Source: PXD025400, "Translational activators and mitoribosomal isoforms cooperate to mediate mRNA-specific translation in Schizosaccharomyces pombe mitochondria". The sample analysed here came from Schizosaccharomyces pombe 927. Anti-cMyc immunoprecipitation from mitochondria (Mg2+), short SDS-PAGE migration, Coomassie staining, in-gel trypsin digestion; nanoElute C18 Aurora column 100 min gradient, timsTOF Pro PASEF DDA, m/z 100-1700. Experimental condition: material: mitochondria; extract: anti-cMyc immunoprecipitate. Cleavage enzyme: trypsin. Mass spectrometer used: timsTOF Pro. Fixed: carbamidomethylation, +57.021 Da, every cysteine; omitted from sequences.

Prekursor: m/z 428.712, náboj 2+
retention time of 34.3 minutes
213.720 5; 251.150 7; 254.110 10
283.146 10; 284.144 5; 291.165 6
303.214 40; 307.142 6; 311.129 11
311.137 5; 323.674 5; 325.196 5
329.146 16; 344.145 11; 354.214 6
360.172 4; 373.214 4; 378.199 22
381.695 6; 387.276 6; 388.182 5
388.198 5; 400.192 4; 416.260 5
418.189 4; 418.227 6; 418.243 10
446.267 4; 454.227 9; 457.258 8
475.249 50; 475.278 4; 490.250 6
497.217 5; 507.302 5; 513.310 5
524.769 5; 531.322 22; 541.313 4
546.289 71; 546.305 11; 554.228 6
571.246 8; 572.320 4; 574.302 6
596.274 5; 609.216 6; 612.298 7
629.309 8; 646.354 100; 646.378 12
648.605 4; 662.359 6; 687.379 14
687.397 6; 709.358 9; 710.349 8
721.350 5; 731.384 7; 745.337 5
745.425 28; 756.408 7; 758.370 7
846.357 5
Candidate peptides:
1) FYAPSSGK	99%
Mods: none | Elemental formula: C40H57N9O12 | Source protein: ATP-dependent permease MDL1, mitochondrial (mdl1, Q9Y7M7) | Location: 533-540 | Taxon: Schizosaccharomyces pombe | Observed mass: 855.409 Da | Order not fixed by the main ion series: S6-K8
Interpreted peaks:
- a2, 283.146
- y3, 291.165
- b2, 311.137
- internal PSSG, 329.146
- y4, 378.199
- y5, 475.249
- y6, 546.289
- y7, 709.358